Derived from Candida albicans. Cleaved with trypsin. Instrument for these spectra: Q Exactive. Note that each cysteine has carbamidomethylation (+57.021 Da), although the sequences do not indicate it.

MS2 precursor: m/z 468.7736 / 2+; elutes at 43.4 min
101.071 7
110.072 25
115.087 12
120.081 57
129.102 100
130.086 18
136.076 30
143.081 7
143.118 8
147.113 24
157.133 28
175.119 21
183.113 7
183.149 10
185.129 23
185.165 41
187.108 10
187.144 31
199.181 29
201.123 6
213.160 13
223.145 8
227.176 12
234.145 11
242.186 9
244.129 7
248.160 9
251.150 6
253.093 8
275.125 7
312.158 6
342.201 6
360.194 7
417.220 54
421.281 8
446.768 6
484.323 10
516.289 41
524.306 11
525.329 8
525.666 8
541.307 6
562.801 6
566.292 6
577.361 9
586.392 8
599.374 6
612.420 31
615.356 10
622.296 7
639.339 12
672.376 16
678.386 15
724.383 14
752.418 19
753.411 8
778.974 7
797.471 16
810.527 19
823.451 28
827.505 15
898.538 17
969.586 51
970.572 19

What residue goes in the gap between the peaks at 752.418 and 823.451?
The difference is 71.033, which corresponds to alanine (A), residue mass 71.037.

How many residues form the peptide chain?
Length: 8 residues.

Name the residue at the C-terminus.
K, that is, lysine.

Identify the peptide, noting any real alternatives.
IAIDLYTK (confidence 99%)

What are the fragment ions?
y1-H2O at 129.102; y1-NH3 at 130.086; imm Y at 136.076; y1 at 147.113; a2 at 157.133; b2 at 185.129; y2 at 248.160; y4 at 524.306; y5 at 639.339; y6 at 752.418; y7 at 823.451

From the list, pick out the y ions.
y1, y2, y4, y5, y6 and y7.

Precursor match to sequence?
The m/z should be 468.7737 in theory, so the error is -0.1 ppm.

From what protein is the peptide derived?
Phosphoribosylaminoimidazole-succinocarboxamide synthase (ADE1, P43060), residues 181 to 188 (not unique: other genes encoding it, 1).

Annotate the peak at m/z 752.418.
Assignment for m/z 752.418: y6, i.e. the last 6 residues (IDLYTK), charge 1+.